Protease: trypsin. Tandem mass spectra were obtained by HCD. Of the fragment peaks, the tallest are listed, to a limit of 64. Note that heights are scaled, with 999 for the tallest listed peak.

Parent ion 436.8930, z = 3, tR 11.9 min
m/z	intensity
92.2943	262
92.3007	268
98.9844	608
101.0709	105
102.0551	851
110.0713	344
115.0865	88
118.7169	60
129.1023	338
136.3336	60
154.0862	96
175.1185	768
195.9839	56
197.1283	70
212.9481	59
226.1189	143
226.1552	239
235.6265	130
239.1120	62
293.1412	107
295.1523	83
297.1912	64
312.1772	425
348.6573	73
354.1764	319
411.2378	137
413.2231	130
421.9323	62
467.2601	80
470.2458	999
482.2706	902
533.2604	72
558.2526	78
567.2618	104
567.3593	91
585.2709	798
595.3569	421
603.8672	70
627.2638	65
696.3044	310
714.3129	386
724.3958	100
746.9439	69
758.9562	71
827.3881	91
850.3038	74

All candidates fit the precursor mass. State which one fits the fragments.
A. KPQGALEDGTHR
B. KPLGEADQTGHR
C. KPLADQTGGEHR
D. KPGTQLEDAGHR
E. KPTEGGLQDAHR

Answer: A, KPQGALEDGTHR.

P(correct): 0.99
Matched peaks:
101.0709 Q immonium
102.0551 E immonium
110.0713 H immonium
175.1185 y1
226.1189 internal PQ
226.1552 b2
235.6265 y4++
239.1120 internal TH
293.1412 y5++
295.1523 y2-NH3
312.1772 y2
348.6573 y6-H2O++
354.1764 internal PQGA
411.2378 b4
413.2231 y3
467.2601 internal PQGAL
470.2458 y4
482.2706 b5
533.2604 y10-H2O++
567.2618 y5-H2O
567.3593 a6
585.2709 y5
595.3569 b6
696.3044 y6-H2O
714.3129 y6
724.3958 b7
827.3881 y7